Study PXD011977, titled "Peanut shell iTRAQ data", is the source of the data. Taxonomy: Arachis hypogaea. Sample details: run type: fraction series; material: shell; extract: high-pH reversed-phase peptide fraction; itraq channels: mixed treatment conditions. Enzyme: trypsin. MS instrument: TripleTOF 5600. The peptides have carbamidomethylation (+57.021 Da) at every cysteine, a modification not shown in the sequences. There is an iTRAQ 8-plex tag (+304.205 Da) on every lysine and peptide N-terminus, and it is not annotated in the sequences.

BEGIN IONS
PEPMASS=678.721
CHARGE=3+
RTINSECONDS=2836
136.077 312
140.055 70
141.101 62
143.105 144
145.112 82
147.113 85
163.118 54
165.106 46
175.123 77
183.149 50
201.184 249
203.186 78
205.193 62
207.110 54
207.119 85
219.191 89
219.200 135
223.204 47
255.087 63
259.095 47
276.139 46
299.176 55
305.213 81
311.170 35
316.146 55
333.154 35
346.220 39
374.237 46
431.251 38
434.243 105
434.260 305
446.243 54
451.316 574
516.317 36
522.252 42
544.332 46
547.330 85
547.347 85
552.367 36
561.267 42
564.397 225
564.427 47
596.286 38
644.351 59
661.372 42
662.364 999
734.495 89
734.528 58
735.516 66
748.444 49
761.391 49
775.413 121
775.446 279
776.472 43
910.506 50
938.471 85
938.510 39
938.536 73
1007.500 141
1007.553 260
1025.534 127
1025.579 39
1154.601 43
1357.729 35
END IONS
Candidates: {"EIDLYSFQGLLK": "firm, 99%"}
Mods: only the fixed ones
Molecular formula: C81[13C]14H152N20[15N]2O26
Calculated monoisotopic mass: 2033.1659 Da
Explained intensity: 52%
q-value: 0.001
Stretches of unproven order: F7-Q8, G9-L10
Fragment annotation: immonium Y = 136.08; tag ion = 305.21; int FQG = 333.15; b1 = 434.26; y1 = 451.32; b2 = 547.35; y2 = 564.40; b3-H2O = 644.35; b3 = 662.36; y4 = 734.50; b4 = 775.45; b5 = 938.51; b6-H2O = 1007.55; b6 = 1025.53; b7-H2O = 1154.60